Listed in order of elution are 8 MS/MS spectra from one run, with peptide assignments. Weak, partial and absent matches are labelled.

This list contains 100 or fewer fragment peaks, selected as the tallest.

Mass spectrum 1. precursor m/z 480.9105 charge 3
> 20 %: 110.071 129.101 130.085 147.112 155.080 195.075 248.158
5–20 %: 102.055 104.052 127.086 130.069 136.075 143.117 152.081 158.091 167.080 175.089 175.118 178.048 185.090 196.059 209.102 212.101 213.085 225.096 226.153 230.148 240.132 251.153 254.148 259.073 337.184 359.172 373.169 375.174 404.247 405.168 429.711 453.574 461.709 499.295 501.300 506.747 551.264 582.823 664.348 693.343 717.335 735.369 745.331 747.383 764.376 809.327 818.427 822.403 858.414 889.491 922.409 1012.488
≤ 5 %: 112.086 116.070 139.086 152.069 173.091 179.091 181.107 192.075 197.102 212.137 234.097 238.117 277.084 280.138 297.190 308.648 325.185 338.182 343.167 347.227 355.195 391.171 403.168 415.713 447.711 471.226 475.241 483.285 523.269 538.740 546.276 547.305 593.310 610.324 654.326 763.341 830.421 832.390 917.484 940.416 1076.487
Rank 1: EM(+15.99)AHRGELPGVTK [99%]
Theoretical neutral mass: 1439.7191 Da
Order taken from the database: E1-M2, H4-L8
Peak annotations:
a1: 102.055
imm. M: 104.052
imm. H: 110.071
imm. R-NH3: 112.086
y2-NH3 2+: 116.070
y1-H2O: 129.101
y1-NH3: 130.085
y1: 147.112
b2-CH4SO: 213.085
y2-H2O: 230.148
y2: 248.158
y5 2+: 251.153
int PGV: 254.148
b2-H2O: 259.073
b2: 277.084
int RGE: 343.167
y3: 347.227
int PGVT: 355.195
y4: 404.247
b7-H2O 2+: 405.168
b8-H2O 2+: 461.709
y5-H2O: 483.285
y5: 501.300
y10 2+: 547.305
y11 2+: 582.823
b7-CH4SO: 763.341
b7-H2O: 809.327
b8-H2O: 922.409
b8: 940.416
b10-H2O: 1076.487

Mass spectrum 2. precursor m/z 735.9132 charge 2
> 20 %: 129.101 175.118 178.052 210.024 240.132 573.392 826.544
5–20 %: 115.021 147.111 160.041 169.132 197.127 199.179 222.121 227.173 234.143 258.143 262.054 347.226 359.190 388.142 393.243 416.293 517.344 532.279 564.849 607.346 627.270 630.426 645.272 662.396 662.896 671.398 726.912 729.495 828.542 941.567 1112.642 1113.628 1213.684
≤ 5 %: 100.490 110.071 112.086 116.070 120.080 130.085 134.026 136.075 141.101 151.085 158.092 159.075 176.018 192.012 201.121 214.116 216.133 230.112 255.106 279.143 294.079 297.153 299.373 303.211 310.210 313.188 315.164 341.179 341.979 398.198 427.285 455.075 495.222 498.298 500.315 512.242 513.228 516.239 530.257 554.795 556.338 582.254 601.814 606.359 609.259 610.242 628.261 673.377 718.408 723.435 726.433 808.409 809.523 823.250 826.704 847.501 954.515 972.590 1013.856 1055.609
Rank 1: EKTGNDPVITLKR [99%]
Theoretical neutral mass: 1469.8202 Da
Order taken from the database: none
Peak annotations:
imm. R-NH3: 112.086
y1-NH3: 158.092
int TG: 159.075
int PV-CO: 169.132
y1: 175.118
int PV: 197.127
b2-H2O: 240.132
b2: 258.143
y2: 303.211
int PVI: 310.210
b3-H2O: 341.179
b3: 359.190
int TGND: 388.142
b4-H2O: 398.198
y3: 416.293
y4-NH3: 500.315
b5-H2O: 512.242
b5-NH3: 513.228
y4: 517.344
b5: 530.257
y11 2+: 607.346
b6-H2O: 627.270
b6-NH3: 628.261
y5: 630.426
b6: 645.272
y12-H2O 2+: 662.396
y12-H2O 2+ isotope: 662.896
y12 2+: 671.398
precursor-H2O 2+: 726.912
y6: 729.495
y7-NH3: 809.523
y7: 826.544
y8: 941.567
y9: 1055.609
y10: 1112.642
y11: 1213.684

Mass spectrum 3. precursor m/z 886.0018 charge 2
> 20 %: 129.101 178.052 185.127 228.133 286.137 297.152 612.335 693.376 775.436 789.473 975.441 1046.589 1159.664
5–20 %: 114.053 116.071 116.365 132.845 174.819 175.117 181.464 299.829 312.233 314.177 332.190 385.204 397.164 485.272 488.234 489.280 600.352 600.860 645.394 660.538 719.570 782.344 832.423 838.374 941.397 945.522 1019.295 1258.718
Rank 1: GDLVQVITGKDKGKQGK [90%]
Theoretical neutral mass: 1769.9999 Da
Order taken from the database: G1-L3, G9-D11, K12-K14, Q15-K17
Peak annotations:
y1-H2O: 129.101
b3: 286.137
y3-H2O: 314.177
y3: 332.190
b4: 385.204
b6: 612.335
y6: 645.394
b15-H2O 2+: 775.436
y9: 945.522
y10: 1046.589
y11: 1159.664
y12: 1258.718

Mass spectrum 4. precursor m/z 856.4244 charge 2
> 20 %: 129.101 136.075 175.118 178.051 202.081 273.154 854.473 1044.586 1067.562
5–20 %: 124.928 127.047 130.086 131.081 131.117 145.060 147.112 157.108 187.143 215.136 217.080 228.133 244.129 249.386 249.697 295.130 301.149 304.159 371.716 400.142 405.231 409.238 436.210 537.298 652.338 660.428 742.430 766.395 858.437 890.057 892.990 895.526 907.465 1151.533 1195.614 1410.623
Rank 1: SGGVSEGASTLTQQYVK [99%]
Theoretical neutral mass: 1710.8424 Da
Order taken from the database: S1-G2, S5-E6, G7-A8, S9-L11, T12-Q13, Y15-V16
Peak annotations:
b2-H2O: 127.047
y1-H2O: 129.101
y1-NH3: 130.086
imm. Y: 136.075
b2: 145.060
y1: 147.112
b3: 202.081
int GVS: 244.129
a4: 273.154
b4: 301.149
y3: 409.238
y4: 537.298
y6: 766.395
y9: 1067.562
y11: 1195.614

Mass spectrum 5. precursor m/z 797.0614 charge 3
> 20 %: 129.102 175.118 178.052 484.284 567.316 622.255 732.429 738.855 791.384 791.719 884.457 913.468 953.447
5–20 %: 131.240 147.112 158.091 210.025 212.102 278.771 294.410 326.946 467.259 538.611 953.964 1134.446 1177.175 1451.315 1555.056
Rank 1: RLVDVSQDVIIREEDC(+57.02)GTER [60%]; else something else [40%]
Peak annotations:
y1-NH3: 158.091
y1: 175.118
b4-NH3: 467.259
b4: 484.284
y5: 622.255
y12 2+: 738.855
precursor-NH3 3+: 791.384
precursor-NH3 3+ isotope: 791.719
b15 2+: 884.457
b8: 913.468
y16 2+: 953.447
y9-NH3: 1134.446

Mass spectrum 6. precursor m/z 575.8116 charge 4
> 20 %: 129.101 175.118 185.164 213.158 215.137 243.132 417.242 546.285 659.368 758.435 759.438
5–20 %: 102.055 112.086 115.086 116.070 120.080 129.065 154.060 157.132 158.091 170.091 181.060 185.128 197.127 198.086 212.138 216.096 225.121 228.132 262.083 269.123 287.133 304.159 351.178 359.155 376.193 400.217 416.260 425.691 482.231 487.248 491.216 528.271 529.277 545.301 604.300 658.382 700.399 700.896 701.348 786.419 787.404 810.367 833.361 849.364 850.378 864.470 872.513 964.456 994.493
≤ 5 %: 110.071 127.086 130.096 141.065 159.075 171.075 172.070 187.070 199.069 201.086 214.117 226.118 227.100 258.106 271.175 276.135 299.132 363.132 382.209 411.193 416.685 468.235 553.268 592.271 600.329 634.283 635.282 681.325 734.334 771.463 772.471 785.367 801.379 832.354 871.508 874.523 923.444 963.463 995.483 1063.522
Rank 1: IVVNM(+15.99)GVGDAARDSKLIEGAIR [90%]
Theoretical neutral mass: 2299.2318 Da
Order taken from the database: I1-V2, V3-M5, G6-G8, A10-S14, G19-I21
Peak annotations:
imm. E: 102.055
imm. R-NH3: 112.086
y1-NH3: 158.091
y1: 175.118
a2: 185.164
b2: 213.158
int GVG: 214.117
int DAA: 258.106
y2-NH3: 271.175
y4: 416.260
y5-NH3: 528.271
y5: 545.301
y6: 658.382
y13 2+: 700.399
y13 2+ isotope: 700.896
b14 2+: 701.348
y7: 771.463
b8: 786.419
y17 2+: 864.470

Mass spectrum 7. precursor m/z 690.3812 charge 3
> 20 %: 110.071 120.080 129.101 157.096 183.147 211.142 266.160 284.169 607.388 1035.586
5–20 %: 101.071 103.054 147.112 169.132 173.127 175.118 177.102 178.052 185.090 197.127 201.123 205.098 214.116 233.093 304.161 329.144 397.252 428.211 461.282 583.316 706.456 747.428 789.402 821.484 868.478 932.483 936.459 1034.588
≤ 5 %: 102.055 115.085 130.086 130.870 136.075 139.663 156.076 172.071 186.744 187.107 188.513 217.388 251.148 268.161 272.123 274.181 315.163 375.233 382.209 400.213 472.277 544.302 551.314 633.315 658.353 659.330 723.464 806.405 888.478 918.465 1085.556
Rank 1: STKTNTVGFVGGVDVPLIHK [90%]
Theoretical neutral mass: 2068.1317 Da
Order taken from the database: S1-T6, V7-G8, F9-V10, G11-V13, P16-L17
Peak annotations:
imm. H: 110.071
imm. F: 120.080
y1-H2O: 129.101
y1-NH3: 130.086
y1: 147.112
int VG: 157.096
int VP-CO: 169.132
int TV-CO: 173.127
int PL-CO: 183.147
int VP: 197.127
int TV: 201.123
int PL: 211.142
int VGG: 214.116
int IH: 251.148
y2-H2O: 266.160
int GVD: 272.123
y2: 284.169
int VGF: 304.161
int NTV: 315.163
int GGVD: 329.144
y3: 397.252
b4-H2O: 400.213
int PLIH: 461.282
y5: 607.388
b6: 633.315
y6: 706.456
b8: 789.402
y7: 821.484
b9-H2O: 918.465
y10: 1034.588

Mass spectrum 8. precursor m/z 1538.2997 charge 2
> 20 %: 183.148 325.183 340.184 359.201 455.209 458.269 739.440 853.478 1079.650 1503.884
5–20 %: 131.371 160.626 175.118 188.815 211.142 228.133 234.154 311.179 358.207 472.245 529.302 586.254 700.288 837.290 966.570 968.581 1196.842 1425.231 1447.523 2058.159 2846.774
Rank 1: INPIEDMPFLEDGTPVDIILNPLAVPSR [90%]
Theoretical neutral mass: 3074.5998 Da
Order taken from the database: I1-N2, I4-T14, P15-I18, P22-L23, P26-S27
Peak annotations:
y1: 175.118
int PI-CO: 183.148
int PI: 211.142
b2: 228.133
b3: 325.183
int PIE: 340.184
int PFL: 358.207
y3: 359.201
int PIED: 455.209
y4: 458.269
y5: 529.302
int PIEDM: 586.254
y7: 739.440
y8: 853.478
y9: 966.570
y10: 1079.650
y14: 1503.884

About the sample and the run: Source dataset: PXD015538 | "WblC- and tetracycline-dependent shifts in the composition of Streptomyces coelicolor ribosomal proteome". The specimen is from Streptomyces coelicolor A3(2). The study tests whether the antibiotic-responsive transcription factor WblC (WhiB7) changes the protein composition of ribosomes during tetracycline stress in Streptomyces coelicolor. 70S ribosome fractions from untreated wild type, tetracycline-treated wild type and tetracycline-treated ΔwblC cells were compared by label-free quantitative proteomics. Sample details: strain: A3(2); material: 70S ribosome fraction; genotype: wild type; treatment: untreated. enzyme=trypsin. Measured on Q Exactive (HCD).